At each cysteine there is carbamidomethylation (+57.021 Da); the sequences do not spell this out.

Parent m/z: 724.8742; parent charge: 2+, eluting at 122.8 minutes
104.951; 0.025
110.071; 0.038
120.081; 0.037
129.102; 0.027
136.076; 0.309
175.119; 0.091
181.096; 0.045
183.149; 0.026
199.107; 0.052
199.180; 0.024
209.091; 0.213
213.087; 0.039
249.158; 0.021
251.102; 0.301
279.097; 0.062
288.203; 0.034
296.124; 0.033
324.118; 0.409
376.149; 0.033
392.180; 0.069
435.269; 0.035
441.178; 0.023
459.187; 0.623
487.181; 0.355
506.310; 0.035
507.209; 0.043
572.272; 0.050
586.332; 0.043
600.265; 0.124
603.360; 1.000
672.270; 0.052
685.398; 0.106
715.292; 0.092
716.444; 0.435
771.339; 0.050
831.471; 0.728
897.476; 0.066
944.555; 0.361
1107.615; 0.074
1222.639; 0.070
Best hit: EPDYLDIPAFLR
Estimated confidence: high
Monoisotopic mass: 1447.7347 Da; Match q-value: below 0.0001; Source protein: Cell division protein FtsZ (ftsZ, P0A9A8); Location: 368-379; Organism: Escherichia coli; Order not shown by the fragments: E1-P2
Ion assignments: Imm-F 120.081, Imm-Y 136.076, y1 175.119, a2 199.107, b2-H2O 209.091, PD internal 213.087, DY-CO internal 251.102, DY internal 279.097, y2 288.203, b3-H2O 324.118, PDY internal 376.149, DYL internal 392.180, y3 435.269, b4-H2O 487.181, y4 506.310, DYLD internal 507.209, y5-NH3 586.332, b5-H2O 600.265, y5 603.360, b6-H2O 715.292, y6 716.444, y7 831.471, y8 944.555, y9 1107.615, y10 1222.639

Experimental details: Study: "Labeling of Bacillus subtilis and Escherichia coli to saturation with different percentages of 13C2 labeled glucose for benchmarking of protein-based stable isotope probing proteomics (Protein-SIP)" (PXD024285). Species listed for the study: Escherichia coli and Bacillus subtilis subsp. subtilis 6051-HGW. Experimental condition: strain: K12; material: cells; medium: M9 minimal medium with glucose; treatment: glucose-2-13C labeling; dose: 0% 13C2 glucose (natural abundance). Peptides were generated by digestion with trypsin. Run on Q Exactive Plus, fragmented with HCD.